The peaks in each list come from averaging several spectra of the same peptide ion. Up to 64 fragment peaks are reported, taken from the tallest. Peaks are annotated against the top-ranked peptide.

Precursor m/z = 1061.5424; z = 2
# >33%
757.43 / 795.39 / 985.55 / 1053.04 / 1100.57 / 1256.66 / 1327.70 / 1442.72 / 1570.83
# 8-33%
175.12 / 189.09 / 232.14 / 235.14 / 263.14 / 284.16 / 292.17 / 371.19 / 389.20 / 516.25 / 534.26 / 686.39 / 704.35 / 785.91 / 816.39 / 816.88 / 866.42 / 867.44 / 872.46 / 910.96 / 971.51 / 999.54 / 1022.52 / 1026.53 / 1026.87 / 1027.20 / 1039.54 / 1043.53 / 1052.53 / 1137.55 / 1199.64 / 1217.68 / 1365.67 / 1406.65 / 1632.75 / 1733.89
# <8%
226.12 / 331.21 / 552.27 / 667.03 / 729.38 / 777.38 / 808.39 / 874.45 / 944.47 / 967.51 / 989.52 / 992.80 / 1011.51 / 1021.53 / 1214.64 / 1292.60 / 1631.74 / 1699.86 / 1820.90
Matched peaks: y1 = 175.12, y2 = 232.14, y3 = 331.21, y7 = 686.39, y8 = 757.43, y9 = 872.46, y10 = 985.55, y11 = 1100.57, y12 = 1199.64, y13 = 1256.66, y14 = 1327.70, y15 = 1442.72, y16 = 1570.83, y16++ = 785.91, y17 = 1733.89, y17++ = 867.44, y18 = 1820.90, y18++ = 910.96, y19++ = 967.51, b2 = 189.09, b4 = 389.20, b5 = 552.27, b7 = 795.39, b8 = 866.42, b10 = 1022.52, b11 = 1137.55, b13 = 1365.67, b3-H2O = 284.16, b4-H2O = 371.19, b5-H2O = 534.26, b7-H2O = 777.38, parent-H2O++ = 1052.53, parent-NH3++ = 1053.04, int. YK = 292.17
Likeliest peptide: TSLSYKDAGVDIDAGNALVGR
Confidence: almost certain
Chemical formula: C90H148N26O33
Bond coverage: 16 of 20
From protein: Phosphoribosylformylglycinamidine cyclo-ligase (purM, P08178)
Stretches of unproven order: T1-S2, G15-L18

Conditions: The sample originates from Escherichia coli. Precursors were fragmented using HCD.